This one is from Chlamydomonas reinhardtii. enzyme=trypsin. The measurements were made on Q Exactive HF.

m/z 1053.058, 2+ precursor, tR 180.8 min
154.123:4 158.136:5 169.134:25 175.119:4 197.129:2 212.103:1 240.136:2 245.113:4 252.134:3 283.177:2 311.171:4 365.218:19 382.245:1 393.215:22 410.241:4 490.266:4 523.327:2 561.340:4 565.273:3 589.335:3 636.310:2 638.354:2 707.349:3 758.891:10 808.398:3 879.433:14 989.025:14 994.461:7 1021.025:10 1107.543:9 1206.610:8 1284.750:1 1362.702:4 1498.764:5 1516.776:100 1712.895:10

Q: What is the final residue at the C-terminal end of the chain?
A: Arginine, R.

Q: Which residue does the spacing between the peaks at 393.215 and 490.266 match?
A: The separation is 97.051, consistent with proline (P) at residue mass 97.053.

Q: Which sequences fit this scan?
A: [Gln->pyro-Glu]-QPALPVPGGVVLDATAAGDAFR 0.99

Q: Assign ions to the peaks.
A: 175.119: y(1) | 565.273: y(5) | 636.310: y(6) | 707.349: y(7) | 808.398: y(8) | 879.433: y(9) | 994.461: y(10) | 1107.543: y(11) | 1206.610: y(12) | 1362.702: y(14) | 1516.776: y(16) | 758.891: y(16)²⁺ | 393.215: b(4) | 490.266: b(5) | 589.335: b(6) | 1712.895: b(19) | 1498.764: y(16)-H2O | 989.025: y(21)-NH3²⁺ | 252.134: a(3) | 365.218: a(4) | 561.340: a(6) | 169.134: internal-PV-CO | 197.129: internal-PV | 212.103: internal-PGG | 311.171: internal-VPGG | 410.241: internal-PGGVV | 523.327: internal-PGGVVL

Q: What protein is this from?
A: Ribokinase (CHLRE_12g531150v5, A0A2K3D4U7), residues 345 to 366.

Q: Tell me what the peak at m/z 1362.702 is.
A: At m/z 1362.702 the ion is y(14), which denotes the last 14 residues (GVVLDATAAGDAFR), charge 1+.

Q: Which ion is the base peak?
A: Assignment for m/z 1516.776: y(16), i.e. the last 16 residues (PGGVVLDATAAGDAFR), charge 1+.